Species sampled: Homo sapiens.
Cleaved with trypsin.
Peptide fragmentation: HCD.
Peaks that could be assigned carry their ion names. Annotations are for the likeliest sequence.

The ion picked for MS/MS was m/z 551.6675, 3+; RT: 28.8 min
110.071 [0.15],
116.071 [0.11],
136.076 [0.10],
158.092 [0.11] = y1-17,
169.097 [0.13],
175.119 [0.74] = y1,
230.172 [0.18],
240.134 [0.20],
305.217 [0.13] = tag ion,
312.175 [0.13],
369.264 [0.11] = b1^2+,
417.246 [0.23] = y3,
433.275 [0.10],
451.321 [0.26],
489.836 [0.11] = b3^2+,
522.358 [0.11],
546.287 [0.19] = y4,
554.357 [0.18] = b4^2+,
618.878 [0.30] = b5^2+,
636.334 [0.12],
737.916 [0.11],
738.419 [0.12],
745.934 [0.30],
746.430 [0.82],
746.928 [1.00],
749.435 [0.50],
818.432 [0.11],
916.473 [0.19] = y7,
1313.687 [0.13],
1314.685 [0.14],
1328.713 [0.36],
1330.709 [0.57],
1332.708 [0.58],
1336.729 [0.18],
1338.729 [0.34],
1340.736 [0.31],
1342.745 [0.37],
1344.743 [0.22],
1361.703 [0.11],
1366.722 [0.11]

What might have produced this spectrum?
[+304.2071]-K[+304.2071]LQEELER
Probability: 0.99
Close rivals: none in contention

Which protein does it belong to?
RING finger protein unkempt homolog (UNK, Q9C0B0), residues 712 to 719.

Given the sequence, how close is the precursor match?
The calculated value is m/z 551.6657, and the resulting error is +3.2 ppm.

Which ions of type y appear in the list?
y1, y3, y4 and y7.

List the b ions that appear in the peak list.
b1, b3, b4 and b5.